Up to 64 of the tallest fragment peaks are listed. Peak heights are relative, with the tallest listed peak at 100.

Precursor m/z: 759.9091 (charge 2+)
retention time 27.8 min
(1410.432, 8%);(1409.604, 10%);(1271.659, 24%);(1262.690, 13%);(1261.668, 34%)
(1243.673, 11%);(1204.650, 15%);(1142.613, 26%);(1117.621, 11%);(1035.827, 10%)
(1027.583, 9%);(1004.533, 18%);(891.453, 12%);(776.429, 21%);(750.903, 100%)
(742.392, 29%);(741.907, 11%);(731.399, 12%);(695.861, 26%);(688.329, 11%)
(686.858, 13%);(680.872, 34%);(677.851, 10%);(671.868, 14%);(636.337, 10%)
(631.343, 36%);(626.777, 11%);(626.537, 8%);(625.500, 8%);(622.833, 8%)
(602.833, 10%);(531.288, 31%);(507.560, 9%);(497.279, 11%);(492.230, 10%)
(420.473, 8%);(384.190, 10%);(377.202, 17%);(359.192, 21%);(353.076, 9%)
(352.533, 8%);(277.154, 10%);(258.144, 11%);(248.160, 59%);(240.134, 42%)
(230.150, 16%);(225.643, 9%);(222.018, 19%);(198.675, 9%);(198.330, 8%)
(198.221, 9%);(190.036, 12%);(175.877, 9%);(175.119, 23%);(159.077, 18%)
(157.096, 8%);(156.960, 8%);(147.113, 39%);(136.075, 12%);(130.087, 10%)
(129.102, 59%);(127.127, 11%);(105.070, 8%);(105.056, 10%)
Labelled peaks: 147.11 = y1 +K, 248.16 = y2 +T, 377.20 = y3 +E, 492.23 = y4 +D, 776.43 = y6 +RK, 891.45 = y7 +D, 1004.53 = y8 +L, 1117.62 = y9 +I, 1204.65 = y10 +S, 602.83 = y10(2+), 1261.67 = y11 +G, 631.34 = y11(2+), 680.87 = y12(2+) +V, 731.40 = y13(2+) +T, 159.08 = b2 +GT, 258.14 = b3 +V, 1027.58 = b10, 1142.61 = b11 +D, 1271.66 = b12 +E, 636.34 = b12(2+), 686.86 = b13(2+) +T, 129.10 = y1-H2O, 130.09 = y1-NH3, 359.19 = y3-H2O, 1243.67 = y11-H2O, 622.83 = y11-NH3(2+), 671.87 = y12-H2O(2+), 240.13 = b3-H2O, 384.19 = b5-H2O, 497.28 = b6-H2O, 677.85 = b13-H2O(2+), 230.15 = a3, 750.90 = parent-H2O(2+), 157.10 = int VG
Possible sequences: {"GTVGSILDRKDETK": "almost certain"}
Explained intensity: 67%; Backbone bonds with an ion: 12 of 13; Protein's organism: Homo sapiens; Measured neutral mass: 1517.804 Da

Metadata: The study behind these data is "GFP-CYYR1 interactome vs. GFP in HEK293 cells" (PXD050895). Biological source: Homo sapiens. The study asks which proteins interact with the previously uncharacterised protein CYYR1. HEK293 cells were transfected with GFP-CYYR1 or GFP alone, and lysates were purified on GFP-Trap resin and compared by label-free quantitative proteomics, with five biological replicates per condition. Experimental condition: strain: HEK293; material: cell lysate; extract: GFP-Trap affinity pull-down. Protein cleavage by trypsin. Mass spectrometer: Q Exactive HF-X. Fragmentation method: HCD.